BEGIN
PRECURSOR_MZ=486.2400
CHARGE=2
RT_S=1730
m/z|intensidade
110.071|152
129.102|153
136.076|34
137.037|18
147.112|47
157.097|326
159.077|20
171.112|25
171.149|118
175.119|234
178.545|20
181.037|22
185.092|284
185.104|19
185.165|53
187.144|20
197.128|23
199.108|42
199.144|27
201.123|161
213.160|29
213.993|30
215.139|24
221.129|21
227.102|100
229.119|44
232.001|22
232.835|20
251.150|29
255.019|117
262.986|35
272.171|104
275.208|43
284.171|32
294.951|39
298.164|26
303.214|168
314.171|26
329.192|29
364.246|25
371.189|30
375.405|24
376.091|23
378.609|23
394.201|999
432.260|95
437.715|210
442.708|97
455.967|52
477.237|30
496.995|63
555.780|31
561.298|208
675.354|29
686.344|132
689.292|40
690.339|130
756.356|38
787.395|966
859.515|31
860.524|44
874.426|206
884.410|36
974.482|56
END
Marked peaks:
157.097: a2
175.119: y1
185.092: b2
199.108: internal PE-CO
227.102: internal PE
303.214: y2
394.201: y6²⁺
432.260: y3
437.715: y7²⁺
477.237: p-H2O²⁺
561.298: y4
690.339: y5
787.395: y6
874.426: y7
Top candidate: PSPEEEKR 0.90
PTMs: none
Molecular formula: C40H66N12O16
Bond coverage: 7 of 7
Order not shown by the fragments: none

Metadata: Sampled organism(s): Homo sapiens. The method of fragmentation was HCD.